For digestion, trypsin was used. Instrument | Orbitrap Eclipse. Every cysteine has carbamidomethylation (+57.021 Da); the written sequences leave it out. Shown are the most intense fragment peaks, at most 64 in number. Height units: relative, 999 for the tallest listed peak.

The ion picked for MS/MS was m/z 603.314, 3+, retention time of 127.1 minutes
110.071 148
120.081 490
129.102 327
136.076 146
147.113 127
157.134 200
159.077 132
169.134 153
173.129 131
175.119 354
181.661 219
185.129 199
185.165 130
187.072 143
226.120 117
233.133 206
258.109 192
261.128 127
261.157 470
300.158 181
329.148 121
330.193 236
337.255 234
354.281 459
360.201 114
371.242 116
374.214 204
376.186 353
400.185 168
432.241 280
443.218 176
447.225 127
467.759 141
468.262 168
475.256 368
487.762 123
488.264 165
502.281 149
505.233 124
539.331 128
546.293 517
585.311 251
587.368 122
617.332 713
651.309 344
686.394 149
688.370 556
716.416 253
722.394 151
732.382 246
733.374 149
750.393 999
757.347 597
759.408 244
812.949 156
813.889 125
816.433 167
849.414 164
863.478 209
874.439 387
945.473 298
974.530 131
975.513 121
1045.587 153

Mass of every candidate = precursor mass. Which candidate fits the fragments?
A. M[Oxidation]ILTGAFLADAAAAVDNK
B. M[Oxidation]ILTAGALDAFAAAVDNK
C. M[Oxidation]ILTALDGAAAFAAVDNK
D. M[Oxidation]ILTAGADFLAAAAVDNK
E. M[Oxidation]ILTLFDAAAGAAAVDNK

M[Oxidation]ILTGAFLADAAAAVDNK, candidate A. Totals of matched b and y ions: 13 for A, 9 for B, 8 for C, 10 for D and 10 for E.

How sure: 0.99
Ion assignments: immonium F at 120.081; y1-H2O at 129.102; y1 at 147.113; internal LA-CO at 157.134; internal TG at 159.077; internal LA at 185.129; internal AD at 187.072; a2 at 233.133; internal ADA at 258.109; b2 at 261.128; y2 at 261.157; internal LAD at 300.158; internal VDN at 329.148; b3 at 374.214; y3 at 376.186; internal AVDN at 400.185; internal FLAD at 447.225; y5 at 546.293; b6-H2O at 585.311; y6 at 617.332; b7-CH4SO at 686.394; y7 at 688.370; a7 at 722.394; b7-H2O at 732.382; b7 at 750.393; y8 at 759.408; b8 at 863.478; y9 at 874.439; y10 at 945.473